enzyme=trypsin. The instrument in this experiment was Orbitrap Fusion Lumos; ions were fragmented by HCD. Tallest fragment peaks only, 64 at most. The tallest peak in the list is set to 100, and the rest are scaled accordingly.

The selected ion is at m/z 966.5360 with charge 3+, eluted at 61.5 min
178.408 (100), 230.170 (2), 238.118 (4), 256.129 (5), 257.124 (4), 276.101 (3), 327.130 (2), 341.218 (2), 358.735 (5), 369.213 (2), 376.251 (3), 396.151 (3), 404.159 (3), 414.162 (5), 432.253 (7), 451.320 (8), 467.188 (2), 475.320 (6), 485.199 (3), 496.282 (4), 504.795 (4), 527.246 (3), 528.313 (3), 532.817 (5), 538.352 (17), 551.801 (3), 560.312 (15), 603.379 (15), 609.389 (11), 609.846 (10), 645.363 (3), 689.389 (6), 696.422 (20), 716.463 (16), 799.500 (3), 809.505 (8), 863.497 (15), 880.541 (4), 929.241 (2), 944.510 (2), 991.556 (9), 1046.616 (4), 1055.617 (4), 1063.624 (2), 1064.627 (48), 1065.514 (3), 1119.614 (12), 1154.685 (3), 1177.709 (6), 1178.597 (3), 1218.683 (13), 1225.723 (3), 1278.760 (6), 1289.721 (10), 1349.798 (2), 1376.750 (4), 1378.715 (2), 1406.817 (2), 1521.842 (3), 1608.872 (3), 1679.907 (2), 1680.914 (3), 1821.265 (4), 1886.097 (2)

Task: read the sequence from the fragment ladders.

Precursor: m/z 966.5360; charge: 3+; neutral mass: 2896.586 Da.

We read the y series from the C-terminus, starting from water plus a proton (19.018):
y1 451.320: +432.302 = K(+304.21)
y2 538.352: +87.032 = S
y3 609.389: +71.037 = A
y4 696.422: +87.033 = S
y5 809.505: +113.083 = L/I
y6 880.541: +71.036 = A
y8 1064.627: +184.086 = tentatively P + S, order unknown
y9 1177.709: +113.082 = L/I
y10 1278.760: +101.051 = T
y11 1349.798: +71.038 = A
y12 1406.817: +57.019 = G
y13 1521.842: +115.025 = a gap consistent with D
y14 1608.872: +87.030 = S
y15 1679.907: +71.035 = A
Gap from the last y ion to MH+: 1217.69 = unidentified residues

b series, reading in from the N-terminus, initial value a proton (1.007):
b1 376.251: +375.244 = A with the terminal +304.21
b2 475.320: +99.069 = V
b3 603.379: +128.059 = Q
b4 716.463: +113.084 = L/I
b5 863.497: +147.034 = M(+15.99)
b6 991.556: +128.059 = Q
b7 1119.614: +128.058 = Q
b8 1218.683: +99.069 = V
b9 1289.721: +71.038 = A
b10 1376.750: +87.029 = S

Together the steps give [TMTpro]-AVQLM[Oxidation]QQVAS[gap 115.025]GATL[gap 184.086]ALSASK[TMTpro], with each open stretch written as its mass. I and L are not distinguished.

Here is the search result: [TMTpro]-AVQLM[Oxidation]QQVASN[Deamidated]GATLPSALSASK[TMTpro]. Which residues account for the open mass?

N[Deamidated] accounts for the 115.025 gap (calc. 115.027).
PS accounts for the 184.086 gap (calc. 184.085).
Calculated mass 2896.583 Da; observed 2896.586 Da.

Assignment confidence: 0.99
Peaks accounted for: y8 = 1064.627, y4 = 696.422, y2 = 538.352, b4 = 716.463, b5 = 863.497, b3 = 603.379, b8 = 1218.683, b7 = 1119.614, y3 = 609.389, b9 = 1289.721, b6 = 991.556, y5 = 809.505, y1 = 451.320, b2 = 475.320, y10 = 1278.760, y9 = 1177.709, y8(2+) = 532.817, int. PSA = 256.129, int. PSA-H2O = 238.118, y6 = 880.541, b10 = 1376.750, b7-CH4SO = 1055.617, y8-H2O = 1046.616, int. QQ = 257.124, b1 = 376.251, y14 = 1608.872, b5-CH4SO = 799.500, y15 isotope = 1680.914, int. M[Oxidation]Q = 276.101, b9-CH4SO = 1225.723, b8-CH4SO = 1154.685, int. M[Oxidation]QQ = 404.159, y13 = 1521.842, y11 = 1349.798, y15 = 1679.907, int. VQL = 341.218, int. LPSA = 369.213, y12 = 1406.817